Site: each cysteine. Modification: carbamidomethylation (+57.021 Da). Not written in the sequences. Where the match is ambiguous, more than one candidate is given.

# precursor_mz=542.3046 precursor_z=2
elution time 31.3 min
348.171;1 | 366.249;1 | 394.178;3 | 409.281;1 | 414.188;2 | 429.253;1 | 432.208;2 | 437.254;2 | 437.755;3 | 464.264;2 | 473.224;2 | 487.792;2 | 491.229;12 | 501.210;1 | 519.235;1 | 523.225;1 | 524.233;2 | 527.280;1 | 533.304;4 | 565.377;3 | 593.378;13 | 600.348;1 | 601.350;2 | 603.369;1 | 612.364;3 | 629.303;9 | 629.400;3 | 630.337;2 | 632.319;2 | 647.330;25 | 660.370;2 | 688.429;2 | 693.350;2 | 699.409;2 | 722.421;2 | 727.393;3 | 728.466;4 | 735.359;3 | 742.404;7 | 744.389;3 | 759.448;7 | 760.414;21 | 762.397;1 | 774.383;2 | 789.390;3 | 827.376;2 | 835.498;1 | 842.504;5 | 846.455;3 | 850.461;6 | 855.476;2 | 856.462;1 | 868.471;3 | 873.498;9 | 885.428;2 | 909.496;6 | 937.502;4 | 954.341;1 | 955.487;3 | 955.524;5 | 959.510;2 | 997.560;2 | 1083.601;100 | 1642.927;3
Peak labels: 394.178 (y3 +CSK), 491.229 (y4 +P), 647.330 (y5 +R), 760.414 (y6 +I), 873.498 (y7 +I), 437.254 (y7++), 593.378 (b5), 850.461 (b7 +PC), 937.502 (b8 +S), 473.224 (y4-H2O), 742.404 (y6-H2O), 856.462 (y7-NH3), 909.496 (a8), 533.304 (p-H2O++), 1083.601 (p), 527.280 (int(IRPC))
Proposed sequence: (pyro)-QVIIRPCSK (confident)
PTMs: cyclisation to pyroglutamate on the N-terminus
Error: +3.7 ppm
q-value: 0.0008

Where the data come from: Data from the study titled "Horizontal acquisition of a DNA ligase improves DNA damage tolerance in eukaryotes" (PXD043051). The sample material stems from Adineta vaga. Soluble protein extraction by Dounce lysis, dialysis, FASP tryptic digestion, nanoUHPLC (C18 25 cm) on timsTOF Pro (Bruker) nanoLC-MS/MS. The digestion used trypsin. Spectra were acquired on timsTOF Pro.